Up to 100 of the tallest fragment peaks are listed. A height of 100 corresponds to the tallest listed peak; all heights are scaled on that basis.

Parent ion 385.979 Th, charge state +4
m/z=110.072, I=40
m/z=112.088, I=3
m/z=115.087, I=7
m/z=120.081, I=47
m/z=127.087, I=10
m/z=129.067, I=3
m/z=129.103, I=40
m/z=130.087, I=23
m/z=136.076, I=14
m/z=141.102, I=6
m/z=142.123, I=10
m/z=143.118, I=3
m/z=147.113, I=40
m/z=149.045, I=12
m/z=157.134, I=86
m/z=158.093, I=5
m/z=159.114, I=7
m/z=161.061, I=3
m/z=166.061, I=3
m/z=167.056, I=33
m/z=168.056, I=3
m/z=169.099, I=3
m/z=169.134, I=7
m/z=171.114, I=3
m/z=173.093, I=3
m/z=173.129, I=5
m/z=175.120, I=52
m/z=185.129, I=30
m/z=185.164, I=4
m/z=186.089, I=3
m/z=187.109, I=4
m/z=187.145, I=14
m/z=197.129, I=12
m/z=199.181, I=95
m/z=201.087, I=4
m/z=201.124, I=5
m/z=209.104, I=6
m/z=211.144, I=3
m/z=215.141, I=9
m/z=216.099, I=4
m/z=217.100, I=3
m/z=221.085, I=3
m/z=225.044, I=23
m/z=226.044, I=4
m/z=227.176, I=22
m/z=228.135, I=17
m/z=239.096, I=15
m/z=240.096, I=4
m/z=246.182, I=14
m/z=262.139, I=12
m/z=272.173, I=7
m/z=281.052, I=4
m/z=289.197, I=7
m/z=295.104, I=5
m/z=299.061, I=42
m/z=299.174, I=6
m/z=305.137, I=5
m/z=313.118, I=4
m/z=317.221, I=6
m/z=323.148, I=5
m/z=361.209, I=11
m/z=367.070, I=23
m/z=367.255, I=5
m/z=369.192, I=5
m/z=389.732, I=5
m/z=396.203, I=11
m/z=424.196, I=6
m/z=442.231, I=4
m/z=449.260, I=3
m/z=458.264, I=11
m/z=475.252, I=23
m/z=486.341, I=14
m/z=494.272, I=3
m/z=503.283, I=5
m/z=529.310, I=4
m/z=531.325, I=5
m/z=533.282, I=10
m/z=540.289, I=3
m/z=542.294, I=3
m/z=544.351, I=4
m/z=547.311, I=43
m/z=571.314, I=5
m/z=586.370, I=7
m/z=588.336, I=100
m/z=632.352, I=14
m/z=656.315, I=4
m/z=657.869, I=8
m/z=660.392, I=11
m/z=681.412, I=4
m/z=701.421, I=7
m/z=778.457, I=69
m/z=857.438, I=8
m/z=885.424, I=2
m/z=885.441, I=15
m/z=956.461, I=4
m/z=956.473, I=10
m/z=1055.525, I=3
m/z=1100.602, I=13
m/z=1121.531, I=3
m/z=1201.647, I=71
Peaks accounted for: y1 at 147.11, y2 at 246.18, y3 at 317.22, y3 2+ at 159.11, y5 at 544.35, y6 at 681.41, y7 at 778.46, y7 2+ at 389.73, y8 2+ at 458.26, y10 at 1100.60, y11 at 1201.65, y12 2+ at 657.87, b2 at 227.18, y1-H2O at 129.10, y1-NH3 at 130.09, y10-NH3 2+ at 542.29, a2 at 199.18, NLA internal at 299.17, NAH internal at 323.15, TNAH internal at 424.20, PHNLA internal at 533.28, PHNLAV internal at 632.35, H immonium at 110.07
What it could be: {"ILLTNAHPHNLAVK": "99%"}
PTMs: none; Calculated monoisotopic mass: 1539.8885 Da; Matched intensity: 36%; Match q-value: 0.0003; Observed mass: 1539.887 Da

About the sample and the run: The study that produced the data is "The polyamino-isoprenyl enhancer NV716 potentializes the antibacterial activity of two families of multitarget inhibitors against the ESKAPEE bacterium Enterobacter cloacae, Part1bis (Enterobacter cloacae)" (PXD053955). This sample is of Enterobacter cloacae origin. Conditions of this sample: strain: ATCC 23355; material: cell lysate; extract: streptavidin enrichment of click-labelled proteins. Digested with trypsin. The data come from Q Exactive Plus. Note that fragments of known charge are reported as if singly charged.